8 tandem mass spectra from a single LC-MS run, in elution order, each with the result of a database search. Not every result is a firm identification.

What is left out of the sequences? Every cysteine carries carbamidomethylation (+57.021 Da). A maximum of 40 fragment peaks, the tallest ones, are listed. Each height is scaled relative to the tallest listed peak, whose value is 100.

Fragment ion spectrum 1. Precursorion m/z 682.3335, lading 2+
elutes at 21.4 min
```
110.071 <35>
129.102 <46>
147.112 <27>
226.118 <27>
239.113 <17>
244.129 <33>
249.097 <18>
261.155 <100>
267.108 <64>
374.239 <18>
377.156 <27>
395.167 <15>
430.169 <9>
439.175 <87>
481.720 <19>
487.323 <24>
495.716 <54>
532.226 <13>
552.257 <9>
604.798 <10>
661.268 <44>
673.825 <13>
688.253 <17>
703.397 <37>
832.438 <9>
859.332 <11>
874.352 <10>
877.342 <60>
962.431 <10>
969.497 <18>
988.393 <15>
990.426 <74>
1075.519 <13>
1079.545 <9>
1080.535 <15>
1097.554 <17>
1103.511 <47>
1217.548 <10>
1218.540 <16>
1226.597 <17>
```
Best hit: HEQHETDLINK
Assignment confidence: medium, 75%
Precursor neutral mass: 1362.652 Da
Annotated peaks: 261.16 -> y2; 439.18 -> b7^2+; 990.43 -> b8; 267.11 -> b2; 877.34 -> b7; 495.72 -> b8^2+; 1103.51 -> b9; 129.10 -> y1-18; 661.27 -> b5; 703.40 -> y6; 110.07 -> imm. H; 244.13 -> y2-17; 147.11 -> y1; 377.16 -> b3-18; 487.32 -> y4; 969.50 -> y8; 374.24 -> y3; 249.10 -> b2-18; 1097.55 -> y9; 239.11 -> a2; 1226.60 -> y10; 1080.54 -> y9-17; 395.17 -> b3; 532.23 -> b4; 1075.52 -> a9; 673.83 -> precursor-17^2+; 859.33 -> b7-18; 962.43 -> a8; 604.80 -> y10-18^2+; 1217.55 -> b10; 1079.55 -> y9-18; 832.44 -> y7; 430.17 -> b7-18^2+; 552.26 -> b9^2+

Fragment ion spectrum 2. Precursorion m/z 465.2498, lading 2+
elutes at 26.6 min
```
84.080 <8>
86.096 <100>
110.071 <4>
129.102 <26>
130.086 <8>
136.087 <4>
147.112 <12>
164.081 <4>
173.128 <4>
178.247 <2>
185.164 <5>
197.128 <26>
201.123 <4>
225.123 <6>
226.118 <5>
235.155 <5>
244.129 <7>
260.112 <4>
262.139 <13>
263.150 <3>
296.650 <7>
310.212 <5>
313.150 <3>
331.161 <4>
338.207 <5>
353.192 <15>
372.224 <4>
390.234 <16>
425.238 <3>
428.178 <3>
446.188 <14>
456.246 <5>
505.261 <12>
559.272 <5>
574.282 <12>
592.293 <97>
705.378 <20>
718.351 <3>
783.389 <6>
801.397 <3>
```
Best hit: [Glu->pyro-Glu]-ELISDKDK
Assignment confidence: medium, 75%
Precursor neutral mass: 928.485 Da
Annotated peaks: 86.10 -> imm. L/I; 592.29 -> y5; 129.10 -> y1-18; 197.13 -> a2; 705.38 -> y6; 390.23 -> y3; 353.19 -> y6^2+; 446.19 -> int SDKD; 262.14 -> y2; 505.26 -> y4; 574.28 -> y5-18; 147.11 -> y1; 130.09 -> y1-17; 84.08 -> imm. K-17; 296.65 -> y5^2+; 244.13 -> y2-18; 783.39 -> b7; 225.12 -> b2; 338.21 -> b3; 310.21 -> a3; 456.25 -> precursor-18^2+; 372.22 -> y3-18; 173.13 -> int IS-28; 331.16 -> int SDK; 201.12 -> int IS; 425.24 -> b4; 313.15 -> int SDK-18

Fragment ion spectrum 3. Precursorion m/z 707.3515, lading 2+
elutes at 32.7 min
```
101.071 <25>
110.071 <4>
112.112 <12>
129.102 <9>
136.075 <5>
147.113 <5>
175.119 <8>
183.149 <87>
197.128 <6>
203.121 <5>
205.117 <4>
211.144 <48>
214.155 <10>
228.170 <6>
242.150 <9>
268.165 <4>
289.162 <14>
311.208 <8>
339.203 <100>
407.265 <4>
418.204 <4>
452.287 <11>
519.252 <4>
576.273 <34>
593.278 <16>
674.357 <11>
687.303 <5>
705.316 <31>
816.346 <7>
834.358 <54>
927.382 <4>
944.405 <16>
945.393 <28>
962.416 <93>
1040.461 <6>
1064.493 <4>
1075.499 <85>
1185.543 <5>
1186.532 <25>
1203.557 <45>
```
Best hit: [Delta:H(2)C(2)]-ALQIQEEGTENR
Assignment confidence: fairly high, 85%
Modified residues: an acetaldehyde adduct on the N-terminus; Matched intensity: 90%; Precursor neutral mass: 1412.688 Da
Annotated peaks: 339.20 -> b3; 962.42 -> y8; 183.15 -> a2; 1075.50 -> y9; 834.36 -> y7; 211.14 -> b2; 1203.56 -> y10; 576.27 -> y5; 705.32 -> y6; 945.39 -> y8-17; 1186.53 -> y10-17; 101.07 -> imm. Q; 593.28 -> y10-18^2+; 944.41 -> y8-18; 289.16 -> y2; 452.29 -> b4; 214.16 -> int LQ-28; 242.15 -> int LQ; 311.21 -> a3; 175.12 -> y1; 816.35 -> y7-18; 1185.54 -> y10-18; 687.30 -> y6-18; 418.20 -> y3; 519.25 -> y4

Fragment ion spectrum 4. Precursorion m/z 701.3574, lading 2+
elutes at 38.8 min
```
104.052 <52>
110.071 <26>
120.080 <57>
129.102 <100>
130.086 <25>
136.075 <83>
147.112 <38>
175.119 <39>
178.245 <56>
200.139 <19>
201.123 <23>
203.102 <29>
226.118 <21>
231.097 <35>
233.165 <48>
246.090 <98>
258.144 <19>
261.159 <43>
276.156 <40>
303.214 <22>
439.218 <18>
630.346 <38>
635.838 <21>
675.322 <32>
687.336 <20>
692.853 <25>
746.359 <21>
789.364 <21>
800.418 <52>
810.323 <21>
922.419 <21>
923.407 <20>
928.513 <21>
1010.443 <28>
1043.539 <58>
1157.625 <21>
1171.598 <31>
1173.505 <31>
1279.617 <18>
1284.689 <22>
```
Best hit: unidentified
Precursor neutral mass: 1400.700 Da

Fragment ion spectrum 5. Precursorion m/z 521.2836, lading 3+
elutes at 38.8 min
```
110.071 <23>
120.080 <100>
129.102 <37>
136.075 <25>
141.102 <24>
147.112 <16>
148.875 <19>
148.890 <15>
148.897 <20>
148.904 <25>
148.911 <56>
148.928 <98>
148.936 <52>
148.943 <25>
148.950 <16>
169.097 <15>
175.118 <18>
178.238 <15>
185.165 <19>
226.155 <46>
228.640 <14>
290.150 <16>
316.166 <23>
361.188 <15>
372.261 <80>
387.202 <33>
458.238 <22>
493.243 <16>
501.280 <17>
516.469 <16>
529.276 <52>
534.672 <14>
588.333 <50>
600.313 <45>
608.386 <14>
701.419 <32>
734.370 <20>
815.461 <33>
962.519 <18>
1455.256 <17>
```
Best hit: PAFAAAAFNLTDPKK
Assignment confidence: high, 99%
Modified residues: none; Matched intensity: 56%; Precursor neutral mass: 1560.829 Da
Annotated peaks: 120.08 -> imm. F; 372.26 -> y3; 529.28 -> b6; 588.33 -> y5; 226.16 -> int PK; 600.31 -> b7; 129.10 -> y1-18; 815.46 -> y7; 387.20 -> b4; 701.42 -> y6; 141.10 -> a2; 316.17 -> b3; 458.24 -> b5; 962.52 -> y8; 501.28 -> a6; 290.15 -> int AFA; 147.11 -> y1; 169.10 -> b2; 361.19 -> int AFAA

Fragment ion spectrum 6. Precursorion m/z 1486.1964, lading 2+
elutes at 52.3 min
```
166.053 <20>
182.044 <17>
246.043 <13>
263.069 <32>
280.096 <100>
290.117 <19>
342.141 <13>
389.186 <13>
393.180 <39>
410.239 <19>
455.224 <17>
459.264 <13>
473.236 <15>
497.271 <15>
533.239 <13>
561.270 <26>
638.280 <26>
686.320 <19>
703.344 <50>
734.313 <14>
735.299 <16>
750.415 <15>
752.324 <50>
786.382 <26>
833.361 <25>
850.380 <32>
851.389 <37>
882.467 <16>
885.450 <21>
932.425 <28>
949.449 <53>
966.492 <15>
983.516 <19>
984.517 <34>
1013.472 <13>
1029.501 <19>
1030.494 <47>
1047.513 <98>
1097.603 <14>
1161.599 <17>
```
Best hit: AAMVSNLM[Dioxidation]VVLCSESATQPVVNSGTLNM[Oxidation]
Assignment confidence: very low, 20%
Other contenders: AAM[Dioxidation]VSNLMVVLCSESATQPVVNSGTLNM[Oxidation] (very low, 20%)
Precursor neutral mass: 2970.378 Da
Annotated peaks under the best match: 280.10 -> y2; 1047.51 -> y10; 949.45 -> b9; 752.32 -> y7; 393.18 -> y3; 851.39 -> y8; 263.07 -> y2-17; 850.38 -> b8; 932.43 -> b9-17; 638.28 -> y6; 166.05 -> y1; 983.52 -> y10-64; 1029.50 -> y10-18; 410.24 -> int PVVN; 1161.60 -> b11; 735.30 -> y7-17; 497.27 -> int PVVNS; 734.31 -> y7-18; 389.19 -> int AMVS; 533.24 -> y5-18

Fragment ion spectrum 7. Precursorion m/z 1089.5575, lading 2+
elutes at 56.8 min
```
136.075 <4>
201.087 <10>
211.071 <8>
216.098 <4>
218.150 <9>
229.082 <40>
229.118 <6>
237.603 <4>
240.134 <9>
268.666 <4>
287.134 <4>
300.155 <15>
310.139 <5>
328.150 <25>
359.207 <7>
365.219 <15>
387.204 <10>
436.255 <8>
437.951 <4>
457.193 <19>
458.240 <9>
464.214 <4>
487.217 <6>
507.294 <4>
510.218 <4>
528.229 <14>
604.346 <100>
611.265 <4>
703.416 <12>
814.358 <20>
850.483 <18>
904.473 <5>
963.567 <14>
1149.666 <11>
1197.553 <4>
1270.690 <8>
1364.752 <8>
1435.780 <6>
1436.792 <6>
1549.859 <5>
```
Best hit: [Acetyl]-DAVEATNANTSVIFVPAAFAK
Assignment confidence: fairly high, 85%
Modified residues: acetylation on the N-terminus; Matched intensity: 86%; From protein: Succinate--CoA ligase [ADP-forming] subunit alpha (sucD, A0A0H5B3L8); Precursor neutral mass: 2177.100 Da
Annotated peaks: 604.35 -> y6; 229.08 -> b2; 328.15 -> b3; 814.36 -> b8; 457.19 -> b4; 850.48 -> y8; 300.16 -> a3; 365.22 -> y3; 528.23 -> b5; 963.57 -> y9; 703.42 -> y7; 1149.67 -> y11; 201.09 -> a2; 387.20 -> int PAAF; 240.13 -> int PAA; 458.24 -> int PAAFA; 218.15 -> y2; 1364.75 -> y13; 211.07 -> b2-18; 436.26 -> y4; 229.12 -> int VE; 310.14 -> b3-18; 507.29 -> y5; 287.13 -> int ATN; 611.27 -> b6-18; 216.10 -> int TN; 510.22 -> b5-18

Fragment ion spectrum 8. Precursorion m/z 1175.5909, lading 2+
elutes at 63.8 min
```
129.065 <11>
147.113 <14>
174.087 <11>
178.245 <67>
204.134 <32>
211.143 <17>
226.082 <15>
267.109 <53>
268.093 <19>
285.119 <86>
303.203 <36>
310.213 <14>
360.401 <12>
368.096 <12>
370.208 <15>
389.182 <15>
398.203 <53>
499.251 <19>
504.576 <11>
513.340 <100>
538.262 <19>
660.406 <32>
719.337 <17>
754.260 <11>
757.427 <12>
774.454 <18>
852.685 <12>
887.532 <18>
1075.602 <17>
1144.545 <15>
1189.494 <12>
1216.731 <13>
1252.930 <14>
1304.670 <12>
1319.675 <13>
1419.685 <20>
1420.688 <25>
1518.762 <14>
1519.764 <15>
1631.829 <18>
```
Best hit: [Acetyl]-NQITGYLVDNDGMINFPIVGK
Assignment confidence: fairly high, 85%
Modified residues: acetylation on the N-terminus; Matched intensity: 73%; Precursor neutral mass: 2349.167 Da
Annotated peaks: 513.34 -> y5; 285.12 -> b2; 267.11 -> b2-18; 398.20 -> b3; 303.20 -> y3; 204.13 -> y2; 660.41 -> y6; 1420.69 -> y13 iso1; 1419.69 -> y13; 538.26 -> b5-18; 268.09 -> b2-17; 499.25 -> b4; 774.45 -> y7; 887.53 -> y8; 719.34 -> b6; 211.14 -> int PI; 1075.60 -> y10; 1519.76 -> y14 iso1; 370.21 -> a3; 1518.76 -> y14; 147.11 -> y1; 310.21 -> int PIV; 757.43 -> y7-17; 1304.67 -> y12; 129.07 -> a1

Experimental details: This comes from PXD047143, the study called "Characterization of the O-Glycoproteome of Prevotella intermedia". The sample material stems from Prevotella intermedia ATCC 25611 = DSM 20706. Sample details: strain: ATCC 25611. Enzymatic digestion was performed using trypsin. Data acquired on Orbitrap Fusion Lumos.